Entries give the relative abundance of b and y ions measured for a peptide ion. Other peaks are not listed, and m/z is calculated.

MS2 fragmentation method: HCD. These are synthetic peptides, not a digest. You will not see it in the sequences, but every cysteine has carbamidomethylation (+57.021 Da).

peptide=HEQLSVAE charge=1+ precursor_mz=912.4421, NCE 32
[765.389,378] b7
[694.352,511] b6
[595.283,533] b5
[508.251,822] b4
[395.167,867] b3
[267.109,1000] b2
[219.098,78] y2

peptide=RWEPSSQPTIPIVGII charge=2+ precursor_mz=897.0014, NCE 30
[1548.817,130] b14
[1491.795,60] b13
[1392.727,150] b12
[1182.590,1000] b10
[1069.506,110] b9
[922.597,30] y9
[871.406,350] b7
[831.454,10] b15^2+
[774.912,80] b14^2+
[746.401,30] b13^2+
[743.347,40] b6
[724.497,10] y7
[696.867,40] b12^2+
[656.315,30] b5
[640.325,200] b11^2+
[611.413,400] y6
[591.799,70] b10^2+
[535.257,70] b9^2+
[484.733,10] b8^2+
[472.230,130] b3
[401.276,90] y4
[343.188,20] b2
[302.207,20] y3
[245.186,90] y2
[132.102,20] y1

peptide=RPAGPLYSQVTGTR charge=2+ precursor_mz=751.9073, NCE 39
[1346.706,820] y13
[1328.696,100] b13
[1249.654,350] y12
[1227.648,70] b12
[1178.616,350] y11
[1121.595,290] y10
[1069.579,150] b10
[1024.542,350] y9
[970.510,430] b9
[911.458,330] y8
[842.452,290] b8
[755.420,300] b7
[748.395,300] y7
[673.857,70] y13^2+
[661.363,120] y6
[592.357,380] b6
[533.304,140] y5
[434.236,160] y4
[421.730,100] b8^2+
[382.220,100] b4
[378.214,150] b7^2+
[333.188,140] y3
[276.167,50] y2
[254.161,80] b2
[175.119,1000] y1